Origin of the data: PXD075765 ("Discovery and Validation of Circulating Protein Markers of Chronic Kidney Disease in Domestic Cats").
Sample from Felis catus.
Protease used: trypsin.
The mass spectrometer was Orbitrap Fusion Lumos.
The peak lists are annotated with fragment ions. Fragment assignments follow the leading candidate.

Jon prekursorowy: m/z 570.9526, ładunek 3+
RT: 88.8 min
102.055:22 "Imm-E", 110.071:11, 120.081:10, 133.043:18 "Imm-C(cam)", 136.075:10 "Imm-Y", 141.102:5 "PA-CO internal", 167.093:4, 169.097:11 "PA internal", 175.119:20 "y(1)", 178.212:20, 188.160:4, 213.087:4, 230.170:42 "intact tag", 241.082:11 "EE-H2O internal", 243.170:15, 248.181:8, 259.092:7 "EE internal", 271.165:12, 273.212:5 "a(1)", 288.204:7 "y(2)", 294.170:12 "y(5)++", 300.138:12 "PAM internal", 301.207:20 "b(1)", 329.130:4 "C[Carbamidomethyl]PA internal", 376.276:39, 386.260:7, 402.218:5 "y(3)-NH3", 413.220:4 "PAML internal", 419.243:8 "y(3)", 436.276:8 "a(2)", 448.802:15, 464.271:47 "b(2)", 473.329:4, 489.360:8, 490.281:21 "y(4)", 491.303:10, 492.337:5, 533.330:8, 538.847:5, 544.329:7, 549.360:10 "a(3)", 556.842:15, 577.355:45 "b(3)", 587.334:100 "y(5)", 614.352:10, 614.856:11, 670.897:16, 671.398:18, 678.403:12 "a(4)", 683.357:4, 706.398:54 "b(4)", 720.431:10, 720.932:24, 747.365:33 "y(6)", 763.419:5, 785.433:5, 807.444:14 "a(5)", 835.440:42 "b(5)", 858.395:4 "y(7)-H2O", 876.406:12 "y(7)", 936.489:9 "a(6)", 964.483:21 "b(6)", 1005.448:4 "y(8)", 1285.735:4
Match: [TMT6plex]-AYLEEEC[Carbamidomethyl]PAMLR
Estimated probability: 0.99
PTMs: a TMT 6/10/11-plex tag on the N-terminus and carbamidomethylation on C7
Elemental formula: C71[13C]4H120N17[15N]O23S2
Mass error: +2.3 ppm
Bonds covered: 11 of 11
Protein match: Ig-like domain-containing protein (AZGP1, A0ABI7WDX1)
Protein positions: 180-191
Taxon: Felis catus